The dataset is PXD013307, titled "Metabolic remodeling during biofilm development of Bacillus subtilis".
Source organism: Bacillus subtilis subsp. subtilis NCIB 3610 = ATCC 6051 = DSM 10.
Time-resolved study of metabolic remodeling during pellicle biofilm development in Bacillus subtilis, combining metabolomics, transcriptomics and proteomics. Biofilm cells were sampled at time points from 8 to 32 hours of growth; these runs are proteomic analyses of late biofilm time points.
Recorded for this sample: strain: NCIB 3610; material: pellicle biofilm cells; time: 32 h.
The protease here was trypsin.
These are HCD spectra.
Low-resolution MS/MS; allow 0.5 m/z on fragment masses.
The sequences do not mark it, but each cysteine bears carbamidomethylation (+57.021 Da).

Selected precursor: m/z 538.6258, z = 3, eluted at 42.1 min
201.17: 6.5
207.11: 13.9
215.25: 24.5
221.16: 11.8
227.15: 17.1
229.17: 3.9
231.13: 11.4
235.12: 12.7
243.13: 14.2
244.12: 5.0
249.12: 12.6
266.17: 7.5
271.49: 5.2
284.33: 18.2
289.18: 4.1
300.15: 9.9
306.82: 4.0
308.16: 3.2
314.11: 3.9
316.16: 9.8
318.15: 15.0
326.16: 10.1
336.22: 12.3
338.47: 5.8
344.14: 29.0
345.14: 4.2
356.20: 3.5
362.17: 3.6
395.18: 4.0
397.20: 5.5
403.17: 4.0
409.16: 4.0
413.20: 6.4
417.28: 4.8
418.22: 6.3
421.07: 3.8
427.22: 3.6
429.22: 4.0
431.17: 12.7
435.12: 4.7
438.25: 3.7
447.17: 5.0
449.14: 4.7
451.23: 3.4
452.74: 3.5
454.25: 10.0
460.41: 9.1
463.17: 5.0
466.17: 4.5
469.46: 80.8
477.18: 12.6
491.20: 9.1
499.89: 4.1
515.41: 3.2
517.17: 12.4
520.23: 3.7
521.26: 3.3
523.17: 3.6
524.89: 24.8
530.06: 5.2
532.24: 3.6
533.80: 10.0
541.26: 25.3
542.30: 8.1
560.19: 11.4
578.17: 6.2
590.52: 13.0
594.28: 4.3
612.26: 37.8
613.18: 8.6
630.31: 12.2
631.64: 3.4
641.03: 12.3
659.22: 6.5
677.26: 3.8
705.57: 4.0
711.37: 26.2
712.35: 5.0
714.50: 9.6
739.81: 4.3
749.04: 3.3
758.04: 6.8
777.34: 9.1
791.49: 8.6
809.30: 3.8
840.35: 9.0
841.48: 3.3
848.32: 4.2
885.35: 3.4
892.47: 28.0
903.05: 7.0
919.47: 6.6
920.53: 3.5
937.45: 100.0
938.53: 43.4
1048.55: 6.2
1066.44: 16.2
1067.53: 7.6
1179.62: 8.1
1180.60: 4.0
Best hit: VSFTLEPEVASGLHK, very strong
Modified residues: none; Formula: C73H116N18O23; Mass error: +5.9 ppm; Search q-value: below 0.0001; Species: Bacillus subtilis; Precursor neutral mass: 1612.856 Da
Peak identities: 316.16 is b(3)-18 | 397.20 is y(3) | 435.12 is b(4) | 454.25 is y(4) | 469.46 is y(9)^2 | 524.89 is y(10)-18^2 | 533.80 is y(10)^2 | 541.26 is y(5) | 542.30 is y(5) iso1 | 590.52 is y(11)^2 | 594.28 is y(6)-18 | 612.26 is y(6) | 613.18 is y(6) iso1 | 641.03 is y(12)^2 | 677.26 is b(6) | 711.37 is y(7) | 712.35 is y(7) iso1 | 714.50 is y(13)^2 | 758.04 is y(14)^2 | 840.35 is y(8) | 841.48 is y(8) iso1 | 885.35 is b(8)-18 | 919.47 is y(9)-18 | 920.53 is y(9)-18 iso1 | 937.45 is y(9) | 938.53 is y(9) iso1 | 1066.44 is y(10) | 1067.53 is y(10) iso1 | 1179.62 is y(11) | 1180.60 is y(11) iso1